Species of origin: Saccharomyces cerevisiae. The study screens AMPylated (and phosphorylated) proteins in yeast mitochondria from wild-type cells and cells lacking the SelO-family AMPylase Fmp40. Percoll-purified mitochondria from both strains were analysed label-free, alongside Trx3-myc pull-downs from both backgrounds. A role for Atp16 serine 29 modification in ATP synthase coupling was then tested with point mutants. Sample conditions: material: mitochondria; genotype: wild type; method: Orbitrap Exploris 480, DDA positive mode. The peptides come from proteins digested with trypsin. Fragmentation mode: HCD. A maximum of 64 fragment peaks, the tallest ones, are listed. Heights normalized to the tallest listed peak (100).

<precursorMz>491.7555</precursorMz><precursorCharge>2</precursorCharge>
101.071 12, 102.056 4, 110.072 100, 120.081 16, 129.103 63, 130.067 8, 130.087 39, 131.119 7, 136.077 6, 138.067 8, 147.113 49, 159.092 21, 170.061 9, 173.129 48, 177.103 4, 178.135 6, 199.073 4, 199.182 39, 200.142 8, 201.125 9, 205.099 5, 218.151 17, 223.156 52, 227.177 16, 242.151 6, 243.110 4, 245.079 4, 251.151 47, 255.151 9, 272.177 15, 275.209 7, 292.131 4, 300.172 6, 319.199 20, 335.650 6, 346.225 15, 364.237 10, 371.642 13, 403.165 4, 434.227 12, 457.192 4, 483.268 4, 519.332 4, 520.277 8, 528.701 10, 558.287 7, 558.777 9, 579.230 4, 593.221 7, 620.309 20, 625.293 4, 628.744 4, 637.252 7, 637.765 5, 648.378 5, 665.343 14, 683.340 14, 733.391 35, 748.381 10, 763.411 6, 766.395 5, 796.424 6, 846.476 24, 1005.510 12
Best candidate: WLYSTNAK
Estimated confidence: firm
Monoisotopic mass: 981.4920 Da
Explained intensity: 27%
Bond coverage: 5 of 7
Measured neutral mass: 981.496 Da
Residues the ladder does not order: S4-N6
Assigned peaks:
y1-H2O: 129.103
y1-NH3: 130.087
immonium Y: 136.077
y1: 147.113
immonium W: 159.092
y2-H2O: 200.142
y2-NH3: 201.125
y2: 218.151
a2: 272.177
b2: 300.172
y5: 520.277
y6: 683.340
y7: 796.424
Further peaks fit a co-eluting peptide: HLIWDTAK, charge 2, m/z 492.27; its peaks: b2 251.151, y3 319.199, b3 364.237, y4 434.227, y5 620.309, b5 665.343, y6 733.391, b6 766.395, y7 846.476